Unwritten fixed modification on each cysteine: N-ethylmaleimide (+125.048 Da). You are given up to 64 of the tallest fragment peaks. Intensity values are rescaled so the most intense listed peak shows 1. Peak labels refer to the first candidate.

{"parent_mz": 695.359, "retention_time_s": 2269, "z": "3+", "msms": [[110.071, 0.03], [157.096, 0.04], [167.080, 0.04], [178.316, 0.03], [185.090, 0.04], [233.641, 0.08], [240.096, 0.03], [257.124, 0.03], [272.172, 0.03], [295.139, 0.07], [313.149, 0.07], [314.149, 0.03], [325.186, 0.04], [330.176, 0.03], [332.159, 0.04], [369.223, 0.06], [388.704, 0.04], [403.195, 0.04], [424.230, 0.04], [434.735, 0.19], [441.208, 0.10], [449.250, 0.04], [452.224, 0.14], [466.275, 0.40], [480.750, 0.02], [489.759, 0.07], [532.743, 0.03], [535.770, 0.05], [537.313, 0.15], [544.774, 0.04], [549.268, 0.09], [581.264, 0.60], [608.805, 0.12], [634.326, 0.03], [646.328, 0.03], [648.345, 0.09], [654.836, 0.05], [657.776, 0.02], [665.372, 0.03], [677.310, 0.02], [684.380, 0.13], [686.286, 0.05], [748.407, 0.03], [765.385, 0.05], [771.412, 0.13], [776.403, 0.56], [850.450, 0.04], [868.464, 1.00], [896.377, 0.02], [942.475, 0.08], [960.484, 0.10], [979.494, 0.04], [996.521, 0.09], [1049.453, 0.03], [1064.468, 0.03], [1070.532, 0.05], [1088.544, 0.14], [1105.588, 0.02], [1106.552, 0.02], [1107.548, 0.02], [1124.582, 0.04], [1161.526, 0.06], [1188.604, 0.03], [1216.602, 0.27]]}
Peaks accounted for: 272.172 (y2), 369.223 (y3), 466.275 (y4), 233.641 (y4^2), 537.313 (y5), 684.380 (y6), 771.412 (y7), 868.464 (y8), 434.735 (y8^2), 996.521 (y9), 1124.582 (y10), 654.836 (y12^2), 452.224 (b5), 648.345 (b7), 776.403 (b8), 388.704 (b8^2), 960.484 (b10), 480.750 (b10^2), 1088.544 (b11), 544.774 (b11^2), 1216.602 (b12), 608.805 (b12^2), 449.250 (y4-NH3), 850.450 (y8-H2O), 979.494 (y9-NH3), 489.759 (y9-H2O^2), 1107.548 (y10-NH3), 646.328 (y12-NH3^2), 942.475 (b10-H2O), 1070.532 (b11-H2O), 535.770 (b11-H2O^2), 424.230 (a5), 748.407 (a8), 1188.604 (a12), 157.096 (int PS-CO), 167.080 (int PS-H2O), 185.090 (int PS), 257.124 (int QQ), 295.139 (int QPS-H2O), 313.149 (int QPS), 314.149 (int PSF-H2O), 325.186 (int PVQ), 332.159 (int PSF), 403.195 (int PSFA), 441.208 (int QPSQ), 110.071 (Imm-H)
Possible identities:
* AATAHPVQPSQQPSFAPPPR (confidence 99%)
Modified residues: none; Calculated monoisotopic mass: 2083.0599 Da; Bonds covered: 12 of 19; Protein match: BY PROTMAP: gi|472587140|gb|EMS24639.1| clock controlled protein [Rhodosporidium toruloides NP11] gi|647394674|emb|CDR35907.1| RHTO0S01e09890g1_1 [Rhodosporidium toruloides] (FGENESH: predicted gene_2.449, A0A0K3C6W6)

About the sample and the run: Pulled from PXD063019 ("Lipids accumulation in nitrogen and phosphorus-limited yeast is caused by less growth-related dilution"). Organisms in this study: Yarrowia lipolytica and Rhodotorula toruloides. Conditions of this sample: strain: IFO0880; material: cells; method: label-free data-dependent acquisition, Orbitrap Fusion Lumos. Proteolysis was carried out with trypsin. Fragmentation | HCD.